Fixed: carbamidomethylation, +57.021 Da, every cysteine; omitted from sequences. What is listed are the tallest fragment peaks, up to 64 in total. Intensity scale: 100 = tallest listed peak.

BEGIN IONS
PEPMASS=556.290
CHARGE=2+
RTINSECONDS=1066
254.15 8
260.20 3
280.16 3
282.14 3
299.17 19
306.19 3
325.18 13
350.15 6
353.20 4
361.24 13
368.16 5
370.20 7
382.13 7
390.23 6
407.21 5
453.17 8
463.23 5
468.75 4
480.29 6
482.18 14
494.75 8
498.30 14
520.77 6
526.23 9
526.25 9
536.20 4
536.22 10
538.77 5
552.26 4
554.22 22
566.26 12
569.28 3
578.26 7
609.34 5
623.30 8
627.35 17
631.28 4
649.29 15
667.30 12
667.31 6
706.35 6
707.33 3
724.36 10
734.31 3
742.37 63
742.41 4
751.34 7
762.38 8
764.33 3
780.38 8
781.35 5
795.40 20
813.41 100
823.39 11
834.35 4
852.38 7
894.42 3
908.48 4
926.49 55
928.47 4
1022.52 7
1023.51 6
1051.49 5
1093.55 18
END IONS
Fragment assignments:
y2: 260.20
b3-NH3: 282.14
b3: 299.17
int EHT-H2O: 350.15
y3: 361.24
int EHT: 368.16
b4: 370.20
int DEH: 382.13
y7++: 407.21
int ADEH: 453.17
y4-H2O: 480.29
y4: 498.30
y9++: 520.77
y5-H2O: 609.34
y5: 627.35
y6-H2O: 724.36
b7-NH3: 734.31
y6: 742.37
b7: 751.34
y7-H2O: 795.40
y7: 813.41
b8: 852.38
y8-H2O: 908.48
y8: 926.49
y9-H2O: 1022.52
y9-NH3: 1023.51
Top hit: ANLADEHTIK
Conf.: near certain, 99%
Formula: C47H78N14O17 | Protein match: AraC-family transcription regulator FtrA (ftrA, A0A0H3CCD4) | Protein positions: 226-235 | Protein's organism: Caulobacter vibrioides | Measured neutral mass: 1110.565 Da | Residues the ladder does not order: I9-K10

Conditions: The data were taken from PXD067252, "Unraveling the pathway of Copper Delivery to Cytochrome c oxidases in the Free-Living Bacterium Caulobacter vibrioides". The biological material was derived from Caulobacter vibrioides NA1000. Sample details: strain: NA1000; material: whole cells. The protease used was trypsin. The mass spectrometer used for acquisition was timsTOF Pro.